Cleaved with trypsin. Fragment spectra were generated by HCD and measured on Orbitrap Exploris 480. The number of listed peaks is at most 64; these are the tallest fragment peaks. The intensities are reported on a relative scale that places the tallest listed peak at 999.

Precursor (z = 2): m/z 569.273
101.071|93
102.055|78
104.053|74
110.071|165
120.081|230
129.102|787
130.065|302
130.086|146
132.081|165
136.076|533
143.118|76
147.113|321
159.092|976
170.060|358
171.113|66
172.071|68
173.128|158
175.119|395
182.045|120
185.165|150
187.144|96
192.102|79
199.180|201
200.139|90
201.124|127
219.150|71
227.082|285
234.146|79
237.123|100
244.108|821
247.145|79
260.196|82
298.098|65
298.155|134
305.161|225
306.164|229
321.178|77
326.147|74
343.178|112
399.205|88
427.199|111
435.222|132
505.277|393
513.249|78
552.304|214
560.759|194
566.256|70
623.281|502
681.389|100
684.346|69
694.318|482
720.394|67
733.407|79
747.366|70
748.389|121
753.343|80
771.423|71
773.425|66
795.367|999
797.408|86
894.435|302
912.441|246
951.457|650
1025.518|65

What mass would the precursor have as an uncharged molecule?
The calculation (m/z − 1.00728) × 2 returns 1136.531 Da.

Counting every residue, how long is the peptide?
It contains 11 residues.

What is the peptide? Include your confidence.
1. WGVTAGMNSSK	high, 99%

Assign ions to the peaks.
y8 (795.37); W immonium (159.09); b2 (244.11); y1-H2O (129.10); y10 (951.46); y6 (623.28); y7 (694.32); y1 (147.11); y9 (894.44); parent-NH3^2 (560.76); int. VT-CO (173.13); y1-NH3 (130.09); y4 (435.22); int. VT (201.12); b3 (343.18); y2 (234.15); y3 (321.18); M immonium (104.05); y5 (566.26)

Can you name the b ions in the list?
b2 and b3.